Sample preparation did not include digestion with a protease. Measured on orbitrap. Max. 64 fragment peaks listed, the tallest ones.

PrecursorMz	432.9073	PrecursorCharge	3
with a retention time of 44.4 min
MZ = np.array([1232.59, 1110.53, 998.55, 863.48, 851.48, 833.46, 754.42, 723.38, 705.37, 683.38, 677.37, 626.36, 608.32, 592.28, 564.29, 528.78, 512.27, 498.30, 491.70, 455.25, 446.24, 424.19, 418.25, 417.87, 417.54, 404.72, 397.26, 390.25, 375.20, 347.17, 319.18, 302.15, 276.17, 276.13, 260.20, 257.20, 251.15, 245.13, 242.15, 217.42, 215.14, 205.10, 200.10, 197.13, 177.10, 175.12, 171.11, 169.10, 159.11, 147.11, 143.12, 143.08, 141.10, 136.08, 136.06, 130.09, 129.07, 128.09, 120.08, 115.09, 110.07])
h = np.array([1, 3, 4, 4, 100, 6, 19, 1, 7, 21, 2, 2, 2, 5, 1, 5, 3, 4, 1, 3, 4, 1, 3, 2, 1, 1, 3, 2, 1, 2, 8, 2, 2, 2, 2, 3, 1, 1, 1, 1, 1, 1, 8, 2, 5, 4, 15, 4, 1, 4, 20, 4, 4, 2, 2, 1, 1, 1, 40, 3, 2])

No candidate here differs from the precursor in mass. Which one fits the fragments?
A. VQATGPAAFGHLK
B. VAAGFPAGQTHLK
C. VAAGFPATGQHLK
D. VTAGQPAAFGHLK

Result: B, VAAGFPAGQTHLK. Matched b and y ions per candidate: 4 for A, 12 for B, 10 for C and 3 for D.

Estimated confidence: 0.99
Explained peaks: 110.07 [imm(H)], 115.09 [internal AA-CO], 120.08 [imm(F)], 129.07 [internal AG], 130.09 [y1-NH3], 141.10 [internal PA-CO], 143.08 [internal AA], 143.12 [a2], 147.11 [y1], 169.10 [internal PA], 171.11 [b2], 177.10 [internal GF-CO], 200.10 [internal AAG], 205.10 [internal GF], 242.15 [b3], 245.13 [internal FP], 251.15 [internal HL], 260.20 [y2], 276.13 [internal AGF], 302.15 [internal GFP], 347.17 [internal AAGF], 397.26 [y3], 418.25 [a5], 424.19 [internal GQTH], 446.24 [b5], 498.30 [y4], 592.28 [internal PAGQTH], 626.36 [y5], 683.38 [y6], 754.42 [y7], 833.46 [y8-H2O], 851.48 [y8], 998.55 [y9]